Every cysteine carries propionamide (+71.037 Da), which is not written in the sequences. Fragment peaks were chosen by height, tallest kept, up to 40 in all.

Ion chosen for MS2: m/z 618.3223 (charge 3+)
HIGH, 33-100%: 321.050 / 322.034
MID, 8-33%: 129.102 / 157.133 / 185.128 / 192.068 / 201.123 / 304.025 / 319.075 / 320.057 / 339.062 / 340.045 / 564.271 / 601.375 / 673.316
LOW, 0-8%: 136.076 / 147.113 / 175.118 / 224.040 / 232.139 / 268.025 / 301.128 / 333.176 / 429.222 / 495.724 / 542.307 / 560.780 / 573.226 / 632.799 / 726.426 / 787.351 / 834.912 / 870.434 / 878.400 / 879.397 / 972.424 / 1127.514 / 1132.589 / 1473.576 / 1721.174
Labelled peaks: 129.10 y1-18, 136.08 immonium Y, 147.11 y1, 157.13 a2, 185.13 b2, 333.18 y3, 564.27 y10(2+), 632.80 y11(2+), 673.32 y6, 726.43 b6, 787.35 y7, 834.91 y14(2+), 870.43 y15(2+), 1127.51 y10
Ranking:
#1 LALKYHPDKNPNEGEK - 0.99
Mods: none
Explained intensity: 20%
Backbone bonds with an ion: 8 of 15
Protein's organism: Mus musculus
Observed mass: 1851.945 Da

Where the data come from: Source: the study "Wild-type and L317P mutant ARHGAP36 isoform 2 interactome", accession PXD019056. The specimen is from Mus musculus. The sample: strain: NIH-3T3; material: fibroblast cells; treatment: retroviral transduction of ARHGAP36-LAP; time: 24 hours after transduction; medium: DMEM with 10% calf serum; extract: LAP tandem affinity purification (anti-GFP and S-protein beads), on-bead digest. Enzyme: trypsin.